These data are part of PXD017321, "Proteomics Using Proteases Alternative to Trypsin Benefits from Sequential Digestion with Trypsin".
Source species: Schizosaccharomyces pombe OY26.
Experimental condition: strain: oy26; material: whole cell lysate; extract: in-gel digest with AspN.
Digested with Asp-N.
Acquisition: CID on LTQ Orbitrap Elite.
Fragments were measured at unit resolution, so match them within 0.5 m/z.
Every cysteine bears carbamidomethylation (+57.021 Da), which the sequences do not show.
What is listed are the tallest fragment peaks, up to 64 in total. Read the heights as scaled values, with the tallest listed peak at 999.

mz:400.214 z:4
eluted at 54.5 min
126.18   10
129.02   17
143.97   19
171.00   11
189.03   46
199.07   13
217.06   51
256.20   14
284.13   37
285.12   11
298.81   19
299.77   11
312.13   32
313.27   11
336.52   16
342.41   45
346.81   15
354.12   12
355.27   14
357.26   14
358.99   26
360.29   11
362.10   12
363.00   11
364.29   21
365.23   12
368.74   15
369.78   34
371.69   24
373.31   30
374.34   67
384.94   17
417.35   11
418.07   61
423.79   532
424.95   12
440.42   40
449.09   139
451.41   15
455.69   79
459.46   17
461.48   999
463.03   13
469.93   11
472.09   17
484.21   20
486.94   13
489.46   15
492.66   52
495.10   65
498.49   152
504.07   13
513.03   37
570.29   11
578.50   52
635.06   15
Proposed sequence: DTIIMKGAGDHVKVN
Estimated probability: 0.99
Mods: none; Elemental formula: C68H116N20O22S; Explained intensity: 59%; Cleavages seen: 4 of 14; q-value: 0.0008; Organism: Schizosaccharomyces pombe; Residues the ladder does not order: D1-T2, I4-M5, G7-N15
Identified fragments: {"449.09": "y9 2+", "513.03": "y10 2+", "423.79": "y12 3+", "461.48": "y13 3+", "217.06": "b2", "312.13": "b3-H2O", "189.03": "a2"}